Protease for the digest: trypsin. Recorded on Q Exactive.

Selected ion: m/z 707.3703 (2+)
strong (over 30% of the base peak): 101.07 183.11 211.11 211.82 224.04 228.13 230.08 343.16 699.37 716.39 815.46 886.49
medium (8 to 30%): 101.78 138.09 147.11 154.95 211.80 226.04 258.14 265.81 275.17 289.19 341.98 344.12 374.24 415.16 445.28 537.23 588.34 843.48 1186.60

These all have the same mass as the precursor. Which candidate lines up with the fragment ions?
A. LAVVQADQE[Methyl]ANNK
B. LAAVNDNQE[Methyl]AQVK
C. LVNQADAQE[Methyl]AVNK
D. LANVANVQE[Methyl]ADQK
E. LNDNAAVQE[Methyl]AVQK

E, i.e. LNDNAAVQE[Methyl]AVQK. How many b and y ions does each candidate match? 1 for A, 5 for B, 1 for C, 2 for D and 11 for E.

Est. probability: 0.90
Fragment matches:
m/z 101.07: Imm-Q
m/z 147.11: y1
m/z 211.11: b2-NH3
m/z 228.13: b2
m/z 230.08: internal ND
m/z 258.14: y2-NH3
m/z 275.17: y2
m/z 343.16: b3
m/z 344.12: internal NDN
m/z 374.24: y3
m/z 415.16: internal NDNA
m/z 445.28: y4
m/z 588.34: y5
m/z 699.37: y6-NH3
m/z 716.39: y6
m/z 815.46: y7
m/z 886.49: y8
m/z 1186.60: y11